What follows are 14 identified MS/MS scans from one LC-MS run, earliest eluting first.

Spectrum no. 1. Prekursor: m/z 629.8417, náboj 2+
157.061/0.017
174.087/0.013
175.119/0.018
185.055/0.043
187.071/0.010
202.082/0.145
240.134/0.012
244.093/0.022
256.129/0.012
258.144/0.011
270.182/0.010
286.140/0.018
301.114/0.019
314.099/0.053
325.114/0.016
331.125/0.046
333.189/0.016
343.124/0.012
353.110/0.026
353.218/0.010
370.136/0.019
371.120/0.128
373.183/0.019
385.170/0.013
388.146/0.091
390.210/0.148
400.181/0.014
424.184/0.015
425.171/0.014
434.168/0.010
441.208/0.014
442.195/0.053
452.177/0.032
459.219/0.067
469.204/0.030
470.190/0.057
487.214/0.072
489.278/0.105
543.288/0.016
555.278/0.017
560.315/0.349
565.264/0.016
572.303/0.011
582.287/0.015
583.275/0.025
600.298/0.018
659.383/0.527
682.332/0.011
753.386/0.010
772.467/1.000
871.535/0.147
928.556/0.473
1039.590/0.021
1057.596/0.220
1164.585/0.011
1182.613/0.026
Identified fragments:
175.119 y1
333.189 y3
390.210 y4
489.278 y5
560.315 y6
659.383 y7
772.467 y8
871.535 y9
928.556 y10
1057.596 y11
202.082 b2
331.125 b3
388.146 b4
487.214 b5
600.298 b6
373.183 y4-NH3
543.288 y6-NH3
1039.590 y11-H2O
185.055 b2-NH3
314.099 b3-NH3
370.136 b4-H2O
371.120 b4-NH3
469.204 b5-H2O
470.190 b5-NH3
582.287 b6-H2O
583.275 b6-NH3
174.087 a2
459.219 a5
572.303 a6
187.071 int(EG)
240.134 int(VGT-H2O)
244.093 int(NE)
258.144 int(VGT)
270.182 int(GVI)
286.140 int(EGV)
301.114 int(NEG)
400.181 int(NEGV)
Candidate sequences:
  SNEGVIVAVGTGR 99%
Share of listed intensity explained: 92%
Bond coverage: 10 of 12
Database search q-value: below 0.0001
Order not shown by the fragments: S1-N2, T11-G12

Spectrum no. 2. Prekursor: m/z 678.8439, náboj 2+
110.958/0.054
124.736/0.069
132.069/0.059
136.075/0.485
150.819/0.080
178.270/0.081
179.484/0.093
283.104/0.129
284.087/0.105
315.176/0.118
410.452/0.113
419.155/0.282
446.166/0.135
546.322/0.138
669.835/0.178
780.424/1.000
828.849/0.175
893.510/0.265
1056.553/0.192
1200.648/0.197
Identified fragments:
780.424 y7
893.510 y8
1056.553 y9
283.104 b3-H2O
284.087 b3-NH3
446.166 b4-H2O
669.835 prec-H2O^2+
136.075 imm(Y)
Candidate sequences:
  QGDYITGTFQVK 90%
Share of listed intensity explained: 63%
Bond coverage: 3 of 11
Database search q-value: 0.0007
Order not shown by the fragments: Q1-D3, T6-K12

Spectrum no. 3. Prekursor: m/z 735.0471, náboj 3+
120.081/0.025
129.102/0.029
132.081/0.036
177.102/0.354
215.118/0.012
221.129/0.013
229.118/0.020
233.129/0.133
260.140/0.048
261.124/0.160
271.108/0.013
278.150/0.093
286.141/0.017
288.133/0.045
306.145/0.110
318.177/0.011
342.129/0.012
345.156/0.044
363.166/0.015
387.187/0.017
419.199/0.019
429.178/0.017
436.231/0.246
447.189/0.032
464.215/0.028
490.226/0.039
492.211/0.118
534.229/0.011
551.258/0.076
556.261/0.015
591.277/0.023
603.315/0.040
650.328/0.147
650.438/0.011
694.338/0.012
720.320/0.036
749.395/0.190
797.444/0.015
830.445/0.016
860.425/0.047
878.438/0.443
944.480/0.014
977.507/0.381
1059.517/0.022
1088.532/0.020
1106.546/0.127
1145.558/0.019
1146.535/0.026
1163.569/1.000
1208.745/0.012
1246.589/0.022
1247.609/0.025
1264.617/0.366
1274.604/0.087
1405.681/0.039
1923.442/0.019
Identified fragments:
318.177 y3
490.226 y5
603.315 y6
830.445 y9
944.480 y10
1059.517 y11
797.444 b7
129.102 y1-H2O
120.081 imm(F)
Candidate sequences:
  LKPEDTIVTFDNGGIIGDGNK 90%
Share of listed intensity explained: 4%
Bond coverage: 7 of 20
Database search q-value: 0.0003
Order not shown by the fragments: L1-I7, V8-F10, G13-I15, G17-D18, G19-K21

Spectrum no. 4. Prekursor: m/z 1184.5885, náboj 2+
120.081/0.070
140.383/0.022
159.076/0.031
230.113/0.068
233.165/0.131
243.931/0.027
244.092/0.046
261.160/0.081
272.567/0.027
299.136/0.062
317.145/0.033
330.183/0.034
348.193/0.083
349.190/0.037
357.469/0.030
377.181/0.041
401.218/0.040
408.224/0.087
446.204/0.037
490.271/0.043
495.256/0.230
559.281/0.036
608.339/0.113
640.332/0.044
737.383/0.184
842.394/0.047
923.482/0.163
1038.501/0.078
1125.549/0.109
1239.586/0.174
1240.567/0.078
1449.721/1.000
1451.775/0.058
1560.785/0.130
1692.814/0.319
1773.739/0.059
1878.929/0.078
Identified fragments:
408.224 y4
495.256 y5
608.339 y6
737.383 y7
923.482 y9
1038.501 y10
1125.549 y11
1239.586 y12
1449.721 y14
1692.814 y16
1878.929 y18
261.160 b2
348.193 b3
490.271 b5
330.183 b3-H2O
401.218 b4-H2O
559.281 b6-H2O
233.165 a2
159.076 int(SA)
230.113 int(SAA)
244.092 int(DQ)
317.145 int(SAAS)
120.081 imm(F)
Candidate sequences:
  FISAASVDQPINSDSVEISGGFK 99%
Share of listed intensity explained: 82%
Bond coverage: 13 of 22
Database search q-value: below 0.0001
Order not shown by the fragments: F1-I2, S6-V7, D8-Q9, P10-I11, S15-V16, G20-K23

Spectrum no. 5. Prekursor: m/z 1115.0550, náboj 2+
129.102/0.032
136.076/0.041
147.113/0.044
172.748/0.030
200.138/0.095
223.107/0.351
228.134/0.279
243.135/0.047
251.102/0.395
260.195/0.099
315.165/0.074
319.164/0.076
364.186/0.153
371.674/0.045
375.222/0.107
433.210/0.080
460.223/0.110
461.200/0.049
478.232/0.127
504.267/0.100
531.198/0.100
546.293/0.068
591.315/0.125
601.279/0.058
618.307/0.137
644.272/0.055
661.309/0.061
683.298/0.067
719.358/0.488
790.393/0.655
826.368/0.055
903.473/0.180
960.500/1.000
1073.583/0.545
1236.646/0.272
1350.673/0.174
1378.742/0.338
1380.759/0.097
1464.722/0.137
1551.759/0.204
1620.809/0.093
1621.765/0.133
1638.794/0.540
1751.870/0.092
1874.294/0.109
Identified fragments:
147.113 y1
260.195 y2
375.222 y3
504.267 y4
618.307 y5
719.358 y6
790.393 y7
903.473 y8
960.500 y9
1073.583 y10
1236.646 y11
1350.673 y12
1464.722 y13
1551.759 y14
1638.794 y15
1751.870 y16
251.102 b2
364.186 b3
478.232 b4
591.315 b5
129.102 y1-H2O
601.279 y5-NH3
1620.809 y15-H2O
1621.765 y15-NH3
460.223 b4-H2O
461.200 b4-NH3
661.309 b6-NH3
223.107 a2
200.138 int(IN-CO)
228.134 int(IN)
315.165 int(NLS)
136.076 imm(Y)
Candidate sequences:
  SYINLSSNNYLGLATNEDLK 99%
Share of listed intensity explained: 86%
Bond coverage: 18 of 19
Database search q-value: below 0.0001
Order not shown by the fragments: S1-Y2

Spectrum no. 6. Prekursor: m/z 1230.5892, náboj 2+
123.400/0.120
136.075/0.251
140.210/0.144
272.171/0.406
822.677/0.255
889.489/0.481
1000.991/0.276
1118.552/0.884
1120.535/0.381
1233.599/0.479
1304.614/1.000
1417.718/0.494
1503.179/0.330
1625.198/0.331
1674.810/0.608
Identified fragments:
272.171 y2
889.489 y7
1118.552 y9
1233.599 y10
1304.614 y11
1417.718 y12
1674.810 y14
136.075 imm(Y)
Candidate sequences:
  YSYSATLQEIADNDYNLNIPR 90%
Share of listed intensity explained: 71%
Bond coverage: 7 of 20
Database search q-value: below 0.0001
Order not shown by the fragments: Y1-L7, Q8-E9, N13-D14, Y15-I19, P20-R21

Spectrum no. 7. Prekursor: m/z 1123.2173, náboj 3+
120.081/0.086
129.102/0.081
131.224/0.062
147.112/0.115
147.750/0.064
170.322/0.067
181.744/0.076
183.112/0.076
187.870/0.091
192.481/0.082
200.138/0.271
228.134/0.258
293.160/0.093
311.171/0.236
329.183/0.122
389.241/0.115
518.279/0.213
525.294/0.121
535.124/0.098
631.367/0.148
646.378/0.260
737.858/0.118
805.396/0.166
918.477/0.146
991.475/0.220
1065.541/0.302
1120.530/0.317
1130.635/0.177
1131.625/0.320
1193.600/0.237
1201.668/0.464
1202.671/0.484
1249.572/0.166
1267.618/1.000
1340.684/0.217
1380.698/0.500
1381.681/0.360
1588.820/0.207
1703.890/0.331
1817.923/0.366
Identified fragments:
147.112 y1
646.378 y6
991.475 y9
1120.530 y10
1267.618 y11
1380.698 y12
228.134 b2
805.396 b7
918.477 b8
1065.541 b9
1193.600 b10
1340.684 b11
129.102 y1-H2O
1249.572 y11-H2O
200.138 a2
120.081 imm(F)
Candidate sequences:
  INNPTHQLFQFSASDTSVIFEETDGETVLK 90%
Share of listed intensity explained: 49%
Bond coverage: 12 of 29
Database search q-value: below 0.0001
Order not shown by the fragments: I1-N2, N3-Q7, S12-V18, E22-D24, G25-L29

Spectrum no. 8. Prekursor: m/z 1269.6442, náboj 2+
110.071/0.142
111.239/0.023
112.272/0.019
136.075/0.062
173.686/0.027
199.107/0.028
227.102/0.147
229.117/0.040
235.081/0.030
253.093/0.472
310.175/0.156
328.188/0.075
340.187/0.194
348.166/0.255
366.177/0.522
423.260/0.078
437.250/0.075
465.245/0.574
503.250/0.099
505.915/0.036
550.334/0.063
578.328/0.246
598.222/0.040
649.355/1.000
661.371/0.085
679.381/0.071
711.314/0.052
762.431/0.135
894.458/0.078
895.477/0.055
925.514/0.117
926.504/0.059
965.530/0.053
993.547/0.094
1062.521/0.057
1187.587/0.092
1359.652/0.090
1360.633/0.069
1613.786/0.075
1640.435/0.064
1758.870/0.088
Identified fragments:
310.175 y2
423.260 y3
649.355 y5
762.431 y6
925.514 y7
1187.587 y9
1359.652 y11
1758.870 y16
253.093 b2
366.177 b3
465.245 b4
578.328 b5
679.381 b6
894.458 b9
993.547 b10
1613.786 b16
235.081 b2-H2O
348.166 b3-H2O
661.371 b6-H2O
437.250 a4
550.334 a5
199.107 int(PE-CO)
227.102 int(PE)
229.117 int(DI)
328.188 int(DIV)
340.187 int(LPE)
503.250 int(YLPE)
110.071 imm(H)
136.075 imm(Y)
Candidate sequences:
  HDIVITTGGVSVGDFDYLPEIYK 98%
Share of listed intensity explained: 90%
Bond coverage: 15 of 22
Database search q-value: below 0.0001
Order not shown by the fragments: H1-D2, S11-V12, G13-D14, F15-D16, P19-E20, Y22-K23

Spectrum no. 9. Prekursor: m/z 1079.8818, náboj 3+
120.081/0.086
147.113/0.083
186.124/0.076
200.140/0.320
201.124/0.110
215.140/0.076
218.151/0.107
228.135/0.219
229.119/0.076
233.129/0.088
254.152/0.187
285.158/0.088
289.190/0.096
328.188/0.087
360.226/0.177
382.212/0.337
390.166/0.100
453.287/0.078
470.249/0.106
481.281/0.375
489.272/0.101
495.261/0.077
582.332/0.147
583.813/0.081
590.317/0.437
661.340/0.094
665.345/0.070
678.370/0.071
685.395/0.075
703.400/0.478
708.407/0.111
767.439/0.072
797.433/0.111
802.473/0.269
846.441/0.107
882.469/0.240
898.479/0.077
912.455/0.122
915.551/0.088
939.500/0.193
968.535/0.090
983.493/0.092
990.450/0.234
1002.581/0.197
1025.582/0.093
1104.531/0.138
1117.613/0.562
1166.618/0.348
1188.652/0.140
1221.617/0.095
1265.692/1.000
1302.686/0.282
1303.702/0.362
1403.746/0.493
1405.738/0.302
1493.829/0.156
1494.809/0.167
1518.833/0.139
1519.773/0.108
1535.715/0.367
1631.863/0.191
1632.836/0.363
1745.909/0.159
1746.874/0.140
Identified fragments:
147.113 y1
797.433 y6
912.455 y7
983.493 y8
1535.715 y12
229.119 b2
489.272 b4
1405.738 b14
1518.833 b15
1631.863 b16
201.124 a2
120.081 imm(F)
Candidate sequences:
  LDFLANAPHQGVAALIAPYEYADFDQFLK 90%
Share of listed intensity explained: 15%
Bond coverage: 10 of 28
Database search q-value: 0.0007
Order not shown by the fragments: L1-D2, F3-L4, A5-A14, P18-Y21, F24-L28
Likely interfering peptide: NIPGVQVTTAQGLNVLDITNADSLVITEAAAK, charge 3, m/z 1079.59; its peaks: y2 218.151, b2 228.135, y3 289.190, y4 360.226, b4 382.212, b5 481.281, y6 590.317, y7 703.400, b7 708.407, y8 802.473, y11 1117.613, b12 1166.618, y12 1188.652, y14 1403.746

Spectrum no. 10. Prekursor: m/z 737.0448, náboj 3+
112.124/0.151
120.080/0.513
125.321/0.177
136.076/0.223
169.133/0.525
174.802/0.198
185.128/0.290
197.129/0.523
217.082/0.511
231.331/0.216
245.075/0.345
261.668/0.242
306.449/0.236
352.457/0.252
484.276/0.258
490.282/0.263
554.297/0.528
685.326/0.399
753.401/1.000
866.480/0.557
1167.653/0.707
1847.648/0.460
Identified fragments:
554.297 y5
753.401 y7
866.480 y8
490.282 y9^2+
1167.653 y11
245.075 b2
217.082 a2
169.133 int(PV-CO)
185.128 int(LA)
197.129 int(PV)
Candidate sequences:
  DEPVVEEMLTSLLAQAHQAK 90%
Share of listed intensity explained: 61%
Bond coverage: 6 of 19
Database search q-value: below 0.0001
Order not shown by the fragments: D1-E2, P3-L9, T10-S11, A14-Q15, A16-K20

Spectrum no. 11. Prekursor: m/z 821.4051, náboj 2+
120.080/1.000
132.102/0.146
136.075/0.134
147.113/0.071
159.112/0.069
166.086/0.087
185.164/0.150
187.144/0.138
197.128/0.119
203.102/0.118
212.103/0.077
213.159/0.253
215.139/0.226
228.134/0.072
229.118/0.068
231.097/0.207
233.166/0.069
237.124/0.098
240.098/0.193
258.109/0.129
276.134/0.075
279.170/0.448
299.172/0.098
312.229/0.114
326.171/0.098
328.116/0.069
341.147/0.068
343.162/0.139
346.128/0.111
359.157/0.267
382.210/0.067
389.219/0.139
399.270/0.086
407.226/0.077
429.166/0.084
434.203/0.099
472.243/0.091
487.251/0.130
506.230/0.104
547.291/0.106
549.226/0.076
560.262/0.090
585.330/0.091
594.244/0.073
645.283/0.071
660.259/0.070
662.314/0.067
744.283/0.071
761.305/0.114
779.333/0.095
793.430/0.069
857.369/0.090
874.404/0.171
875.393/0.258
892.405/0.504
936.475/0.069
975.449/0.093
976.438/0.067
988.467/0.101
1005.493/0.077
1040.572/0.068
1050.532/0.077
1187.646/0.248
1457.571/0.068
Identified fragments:
132.102 y1
279.170 y2
407.226 y3
215.139 b2
560.262 b5
892.405 b8
1005.493 b9
389.219 y3-H2O
197.128 b2-H2O
326.171 b3-H2O
874.404 b8-H2O
988.467 b9-NH3
187.144 a2
299.172 int(NAL)
341.147 int(TEQ-H2O)
359.157 int(TEQ)
434.203 int(TFNA)
472.243 int(LTEQ)
120.080 imm(F)
Candidate sequences:
  ITEDTFNALTEQFI 99%
Share of listed intensity explained: 46%
Bond coverage: 7 of 13
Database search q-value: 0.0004
Order not shown by the fragments: I1-T2, E3-T5, F6-A8, T10-E11

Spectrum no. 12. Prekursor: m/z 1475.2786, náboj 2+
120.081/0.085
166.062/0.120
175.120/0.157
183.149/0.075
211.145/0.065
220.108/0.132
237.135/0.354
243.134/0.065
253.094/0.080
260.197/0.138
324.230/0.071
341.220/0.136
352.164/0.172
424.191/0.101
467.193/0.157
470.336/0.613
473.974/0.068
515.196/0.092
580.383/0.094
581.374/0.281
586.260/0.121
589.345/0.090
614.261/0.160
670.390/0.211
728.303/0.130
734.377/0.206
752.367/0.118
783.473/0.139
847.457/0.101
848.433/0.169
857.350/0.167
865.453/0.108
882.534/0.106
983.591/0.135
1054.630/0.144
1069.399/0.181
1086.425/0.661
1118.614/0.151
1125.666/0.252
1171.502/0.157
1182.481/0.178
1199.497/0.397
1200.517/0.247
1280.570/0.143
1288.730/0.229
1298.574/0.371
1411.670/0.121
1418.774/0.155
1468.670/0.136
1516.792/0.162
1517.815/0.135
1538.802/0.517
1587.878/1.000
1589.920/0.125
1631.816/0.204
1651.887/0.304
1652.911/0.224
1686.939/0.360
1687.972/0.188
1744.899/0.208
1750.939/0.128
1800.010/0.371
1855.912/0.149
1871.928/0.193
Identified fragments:
260.197 y2
470.336 y4
1516.792 y14
1631.816 y15
1744.899 y16
341.220 b3
589.345 b5
865.453 b7
581.374 y5-NH3
882.534 y8-NH3
1855.912 y17-NH3
848.433 b7-NH3
120.081 imm(F)
Candidate sequences:
  LLNTFFELVQIDSETGNESTIQPILK 90%
Share of listed intensity explained: 19%
Bond coverage: 8 of 25
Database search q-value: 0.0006
Order not shown by the fragments: L1-N3, T4-F5, F6-E7, L8-Q10, S13-Q22, P23-I24, L25-K26

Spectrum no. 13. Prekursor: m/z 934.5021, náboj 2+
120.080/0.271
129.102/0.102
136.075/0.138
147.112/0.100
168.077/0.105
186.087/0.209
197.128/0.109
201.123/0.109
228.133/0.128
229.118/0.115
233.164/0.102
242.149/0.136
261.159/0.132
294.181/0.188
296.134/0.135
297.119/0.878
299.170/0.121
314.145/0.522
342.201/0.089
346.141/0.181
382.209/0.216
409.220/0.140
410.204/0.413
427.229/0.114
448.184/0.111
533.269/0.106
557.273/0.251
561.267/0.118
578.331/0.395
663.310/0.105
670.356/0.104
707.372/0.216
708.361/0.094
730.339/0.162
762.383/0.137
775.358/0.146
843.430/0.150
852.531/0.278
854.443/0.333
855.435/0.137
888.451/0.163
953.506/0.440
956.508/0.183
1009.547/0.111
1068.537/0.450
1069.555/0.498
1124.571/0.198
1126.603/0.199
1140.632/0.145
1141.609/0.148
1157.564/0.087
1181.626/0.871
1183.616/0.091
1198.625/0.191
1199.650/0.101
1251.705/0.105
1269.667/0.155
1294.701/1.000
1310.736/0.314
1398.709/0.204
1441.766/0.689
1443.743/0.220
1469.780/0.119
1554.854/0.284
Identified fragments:
147.112 y1
294.181 y2
578.331 y5
707.372 y6
854.443 y7
953.506 y8
1068.537 y9
1181.626 y10
1294.701 y11
1441.766 y12
1554.854 y13
186.087 b2
314.145 b3
427.229 b4
129.102 y1-H2O
168.077 b2-H2O
296.134 b3-H2O
297.119 b3-NH3
409.220 b4-H2O
410.204 b4-NH3
557.273 b5-NH3
670.356 b6-NH3
201.123 int(LD-CO)
228.133 int(NI)
229.118 int(LD)
233.164 int(LF-CO)
242.149 int(QL)
261.159 int(LF)
299.170 int(GQL)
342.201 int(LLD)
448.184 int(FEGN)
120.080 imm(F)
Candidate sequences:
  QGQLFLLDVFEGNIFK 99%
Share of listed intensity explained: 64%
Bond coverage: 12 of 15
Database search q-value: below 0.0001
Order not shown by the fragments: Q1-G2, G12-I14

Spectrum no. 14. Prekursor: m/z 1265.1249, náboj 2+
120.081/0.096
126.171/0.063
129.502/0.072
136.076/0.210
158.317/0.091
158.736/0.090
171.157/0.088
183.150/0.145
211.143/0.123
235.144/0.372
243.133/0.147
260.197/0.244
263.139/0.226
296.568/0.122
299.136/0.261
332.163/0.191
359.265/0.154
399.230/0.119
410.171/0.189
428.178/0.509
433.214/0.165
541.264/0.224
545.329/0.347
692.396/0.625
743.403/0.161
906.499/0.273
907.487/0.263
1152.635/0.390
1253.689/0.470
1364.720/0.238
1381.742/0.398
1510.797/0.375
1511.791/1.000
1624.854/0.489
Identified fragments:
260.197 y2
359.265 y3
545.329 y5
692.396 y6
906.499 y8
1152.635 y10
1253.689 y11
1381.742 y12
1510.797 y13
263.139 b2
1364.720 y12-NH3
332.163 b3-H2O
235.144 a2
243.133 int(EI)
299.136 int(PSN)
428.178 int(EPSN)
541.264 int(PSNEI)
120.081 imm(F)
136.076 imm(Y)
Candidate sequences:
  VYSEPSNEIEQTFVDVFGEVLK 90%
Share of listed intensity explained: 64%
Bond coverage: 10 of 21
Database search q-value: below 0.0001
Order not shown by the fragments: V1-Y2, S3-I9, F13-V14, D15-V16, G18-E19, L21-K22

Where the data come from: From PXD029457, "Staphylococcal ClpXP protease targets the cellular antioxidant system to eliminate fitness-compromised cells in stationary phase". Source species: Staphylococcus aureus. Peptides were generated by digestion with trypsin. MS used: Orbitrap Fusion Lumos.